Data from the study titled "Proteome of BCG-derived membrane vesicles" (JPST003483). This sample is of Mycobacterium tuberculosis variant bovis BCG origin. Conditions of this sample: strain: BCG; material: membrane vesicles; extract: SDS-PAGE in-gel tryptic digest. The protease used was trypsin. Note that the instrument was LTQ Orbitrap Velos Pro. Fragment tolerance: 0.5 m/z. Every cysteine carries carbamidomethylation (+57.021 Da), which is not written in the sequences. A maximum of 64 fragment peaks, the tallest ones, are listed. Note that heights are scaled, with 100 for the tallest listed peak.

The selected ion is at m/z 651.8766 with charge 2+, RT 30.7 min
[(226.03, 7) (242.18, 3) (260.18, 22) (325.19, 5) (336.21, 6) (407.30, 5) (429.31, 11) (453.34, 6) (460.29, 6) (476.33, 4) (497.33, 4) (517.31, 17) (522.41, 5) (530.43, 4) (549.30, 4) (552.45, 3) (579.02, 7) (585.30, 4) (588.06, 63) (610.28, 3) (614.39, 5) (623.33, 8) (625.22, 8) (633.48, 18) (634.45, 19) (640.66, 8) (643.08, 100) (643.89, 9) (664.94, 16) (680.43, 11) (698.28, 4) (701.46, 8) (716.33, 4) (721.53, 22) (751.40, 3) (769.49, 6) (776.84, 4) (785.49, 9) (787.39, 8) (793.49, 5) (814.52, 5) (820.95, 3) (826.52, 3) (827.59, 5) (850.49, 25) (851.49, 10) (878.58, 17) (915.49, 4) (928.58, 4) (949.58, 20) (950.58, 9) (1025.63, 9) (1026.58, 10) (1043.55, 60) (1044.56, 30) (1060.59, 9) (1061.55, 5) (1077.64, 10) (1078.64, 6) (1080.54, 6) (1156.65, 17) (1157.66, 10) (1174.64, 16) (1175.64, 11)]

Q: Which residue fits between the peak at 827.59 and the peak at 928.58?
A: The separation is 100.99, consistent with threonine (T) at residue mass 101.05.

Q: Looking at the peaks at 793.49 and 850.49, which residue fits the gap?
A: It works out to 57.00, which fits glycine (G) (residue mass 57.02).

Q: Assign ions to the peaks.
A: [(260.18, "y2 +LK"), (476.33, "y4 +TD"), (623.33, "y5 +F"), (793.49, "y7 +GI"), (850.49, "y8 +G"), (949.58, "y9 +V"), (1077.64, "y10 +Q"), (1174.64, "y11 +P"), (588.06, "y11^2"), (226.03, "b2 +KP"), (453.34, "b4 +QV"), (680.43, "b7 +GGI"), (827.59, "b8 +F"), (928.58, "b9 +T"), (1043.55, "b10 +D"), (1156.65, "b11 +L"), (242.18, "y2-H2O"), (1060.59, "y10-NH3"), (336.21, "b3-H2O"), (549.30, "b6-H2O"), (1025.63, "b10-H2O"), (1026.58, "b10-NH3"), (643.08, "p-H2O^2"), (851.49, "y8 isotope"), (950.58, "y9 isotope"), (1044.56, "b10 isotope"), (1061.55, "y10-NH3 isotope"), (1078.64, "y10 isotope"), (1175.64, "y11 isotope")]

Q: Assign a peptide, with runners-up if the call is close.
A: KPQVGGIFTDLK, probability 99%

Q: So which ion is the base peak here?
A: m/z 643.08 is due to p-H2O^2, that is, the whole peptide after loss of water.